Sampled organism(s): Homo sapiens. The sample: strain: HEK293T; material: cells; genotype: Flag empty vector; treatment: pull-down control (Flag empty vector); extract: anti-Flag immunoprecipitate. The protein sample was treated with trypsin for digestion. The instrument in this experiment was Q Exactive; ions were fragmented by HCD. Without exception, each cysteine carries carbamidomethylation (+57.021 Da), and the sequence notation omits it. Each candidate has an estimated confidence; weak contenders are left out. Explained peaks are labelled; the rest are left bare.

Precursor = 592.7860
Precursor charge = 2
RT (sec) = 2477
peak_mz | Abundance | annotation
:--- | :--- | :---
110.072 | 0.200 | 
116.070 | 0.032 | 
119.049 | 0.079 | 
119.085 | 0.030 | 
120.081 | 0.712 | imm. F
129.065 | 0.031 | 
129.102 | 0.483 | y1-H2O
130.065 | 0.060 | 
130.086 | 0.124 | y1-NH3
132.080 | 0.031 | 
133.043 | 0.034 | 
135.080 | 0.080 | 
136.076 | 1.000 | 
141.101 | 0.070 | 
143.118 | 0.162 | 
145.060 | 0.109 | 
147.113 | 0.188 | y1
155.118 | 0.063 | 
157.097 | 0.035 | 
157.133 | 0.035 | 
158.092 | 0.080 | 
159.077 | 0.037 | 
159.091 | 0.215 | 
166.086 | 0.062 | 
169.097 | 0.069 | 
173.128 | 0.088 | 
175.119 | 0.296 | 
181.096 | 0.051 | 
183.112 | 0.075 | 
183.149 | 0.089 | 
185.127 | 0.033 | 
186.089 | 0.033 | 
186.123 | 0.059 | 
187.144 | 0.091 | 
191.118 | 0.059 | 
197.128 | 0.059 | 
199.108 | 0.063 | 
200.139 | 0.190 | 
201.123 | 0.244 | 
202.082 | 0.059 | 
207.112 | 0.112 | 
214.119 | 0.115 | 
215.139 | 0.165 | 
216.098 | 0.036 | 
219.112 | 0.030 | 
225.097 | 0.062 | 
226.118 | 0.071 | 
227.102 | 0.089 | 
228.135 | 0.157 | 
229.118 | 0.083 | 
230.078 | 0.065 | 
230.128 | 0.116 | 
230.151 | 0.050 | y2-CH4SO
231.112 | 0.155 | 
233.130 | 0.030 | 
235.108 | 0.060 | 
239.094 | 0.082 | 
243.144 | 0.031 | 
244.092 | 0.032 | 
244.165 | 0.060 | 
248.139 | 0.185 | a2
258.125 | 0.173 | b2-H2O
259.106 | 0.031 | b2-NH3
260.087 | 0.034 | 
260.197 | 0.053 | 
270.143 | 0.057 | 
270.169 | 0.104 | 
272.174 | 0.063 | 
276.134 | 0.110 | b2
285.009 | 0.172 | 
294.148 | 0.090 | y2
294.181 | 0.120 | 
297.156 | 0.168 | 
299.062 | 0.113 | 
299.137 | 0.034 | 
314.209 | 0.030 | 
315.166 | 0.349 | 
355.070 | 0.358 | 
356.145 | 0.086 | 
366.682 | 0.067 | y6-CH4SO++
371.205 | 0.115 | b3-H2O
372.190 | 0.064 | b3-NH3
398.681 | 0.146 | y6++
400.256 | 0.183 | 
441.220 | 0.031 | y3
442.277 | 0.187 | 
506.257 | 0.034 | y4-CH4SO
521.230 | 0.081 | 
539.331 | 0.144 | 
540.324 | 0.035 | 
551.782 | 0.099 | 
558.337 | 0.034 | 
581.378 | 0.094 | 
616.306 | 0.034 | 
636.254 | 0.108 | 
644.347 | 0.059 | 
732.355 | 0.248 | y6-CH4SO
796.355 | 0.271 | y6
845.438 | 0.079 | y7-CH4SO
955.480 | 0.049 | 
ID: QFLPEEFM(ox)K
Confidence in the match: 99%
PTMs: oxidation on M8 | Calculated monoisotopic mass: 1183.5583 Da | Cleavages seen: 5 of 8 | Protein match: Protein DENND6A (DENND6A, Q8IWF6) | Taxon: Homo sapiens | Residues whose order the peaks leave open: Q1-F2, P4-E6